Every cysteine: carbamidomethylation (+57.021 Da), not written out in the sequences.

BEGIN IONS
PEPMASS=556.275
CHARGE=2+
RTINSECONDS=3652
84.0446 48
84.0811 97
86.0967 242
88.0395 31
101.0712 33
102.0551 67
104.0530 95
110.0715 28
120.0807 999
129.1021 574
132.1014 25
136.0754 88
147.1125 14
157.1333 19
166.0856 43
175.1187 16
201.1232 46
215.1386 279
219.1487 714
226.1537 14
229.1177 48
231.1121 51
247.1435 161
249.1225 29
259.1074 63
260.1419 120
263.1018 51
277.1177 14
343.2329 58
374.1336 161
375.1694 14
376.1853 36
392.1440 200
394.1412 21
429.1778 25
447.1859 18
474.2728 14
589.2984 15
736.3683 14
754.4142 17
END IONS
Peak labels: 84.0446 = imm(E-H2O) | 84.0811 = imm(K-NH3) | 88.0395 = imm(D) | 102.0551 = imm(E) | 104.0530 = imm(M) | 120.0807 = imm(F) | 201.1232 = internal VE-CO | 215.1386 = y2 | 219.1487 = a2 | 226.1537 = internal KP | 229.1177 = internal VE | 247.1435 = b2 | 249.1225 = internal EF-CO | 259.1074 = internal EF-H2O | 260.1419 = internal MK | 263.1018 = internal FD | 277.1177 = internal EF | 343.2329 = y3 | 374.1336 = internal EFD-H2O | 375.1694 = internal DMK | 376.1853 = b3 | 392.1440 = internal EFD | 394.1412 = internal FDM | 474.2728 = y4 | 589.2984 = y5 | 736.3683 = y6
Potential peptides:
1. FVEFDMKPV (very strong, 99%)
Mods: none; Bond coverage: 6 of 8; Precursor neutral mass: 1110.535 Da; Order taken from the database: F1-V2, P8-V9

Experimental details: The sample derives from Homo sapiens. Sample details: clinical group: rheumatoid arthritis; material: CD14+ monocytes; treatment: tocilizumab; time: 4 months; method: LC-MS/MS Q Exactive. The data were collected using HCD fragmentation.